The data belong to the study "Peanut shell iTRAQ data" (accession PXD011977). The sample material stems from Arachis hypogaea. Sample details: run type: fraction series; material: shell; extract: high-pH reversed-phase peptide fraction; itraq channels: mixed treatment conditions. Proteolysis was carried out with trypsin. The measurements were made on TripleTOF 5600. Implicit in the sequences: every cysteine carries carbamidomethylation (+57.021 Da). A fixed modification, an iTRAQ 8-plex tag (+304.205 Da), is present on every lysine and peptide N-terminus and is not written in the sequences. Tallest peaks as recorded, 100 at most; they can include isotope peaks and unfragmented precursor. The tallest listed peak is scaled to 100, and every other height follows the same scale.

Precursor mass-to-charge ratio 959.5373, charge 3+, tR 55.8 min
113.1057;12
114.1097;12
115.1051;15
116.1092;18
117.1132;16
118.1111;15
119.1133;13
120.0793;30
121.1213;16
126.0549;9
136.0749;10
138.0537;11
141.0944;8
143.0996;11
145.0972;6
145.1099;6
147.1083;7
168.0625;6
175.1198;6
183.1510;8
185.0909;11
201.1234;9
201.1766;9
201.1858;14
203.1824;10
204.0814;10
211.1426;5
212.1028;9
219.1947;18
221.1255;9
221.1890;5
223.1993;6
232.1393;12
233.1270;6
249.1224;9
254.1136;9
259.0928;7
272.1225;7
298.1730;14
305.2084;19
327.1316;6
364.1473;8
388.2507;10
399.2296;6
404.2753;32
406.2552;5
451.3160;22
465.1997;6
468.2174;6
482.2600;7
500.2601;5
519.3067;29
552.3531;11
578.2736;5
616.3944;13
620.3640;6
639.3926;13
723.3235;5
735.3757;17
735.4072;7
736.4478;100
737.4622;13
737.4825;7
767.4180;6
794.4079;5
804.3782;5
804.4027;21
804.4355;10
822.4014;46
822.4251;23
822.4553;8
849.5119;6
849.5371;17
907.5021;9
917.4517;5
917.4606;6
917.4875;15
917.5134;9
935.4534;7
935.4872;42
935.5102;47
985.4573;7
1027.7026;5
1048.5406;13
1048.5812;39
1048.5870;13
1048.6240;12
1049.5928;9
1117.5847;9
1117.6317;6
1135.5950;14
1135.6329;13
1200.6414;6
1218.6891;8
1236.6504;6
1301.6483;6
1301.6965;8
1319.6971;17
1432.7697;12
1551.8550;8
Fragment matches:
| m/z | ion |
|---|---|
| 451.3160 | y1 |
| 639.3926 | y3 |
| 736.4478 | y4 |
| 849.5371 | y5 |
| 404.2753 | b1 |
| 519.3067 | b2 |
| 620.3640 | b3 |
| 735.3757 | b4 |
| 822.4014 | b5 |
| 935.4872 | b6 |
| 1048.5812 | b7 |
| 1135.6329 | b8 |
| 1236.6504 | b9 |
| 1551.8550 | b12 |
| 804.4027 | b5-H2O |
| 917.4875 | b6-H2O |
| 1117.5847 | b8-H2O |
| 1319.6971 | b10-H2O |
| 1432.7697 | b11-H2O |
| 907.5021 | a6 |
| 298.1730 | IPS internal |
| 364.1473 | FTD internal |
| 465.1997 | TFTD internal |
| 113.1057 | tag reporter |
| 114.1097 | tag reporter |
| 115.1051 | tag reporter |
| 116.1092 | tag reporter |
| 117.1132 | tag reporter |
| 118.1111 | tag reporter |
| 119.1133 | tag reporter |
| 121.1213 | tag reporter |
| 1049.5928 | b7 isotope |
Suggested sequence: VDTDSIISTTLTFTDIIPSTK
Match confidence: 99%
Not ruled out: none in contention
Mods: only the fixed ones
Precursor mass error: +0.3 ppm
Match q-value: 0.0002
Observed mass: 2875.590 Da
Residues the ladder does not order: T10-T12, F13-I16, S19-T20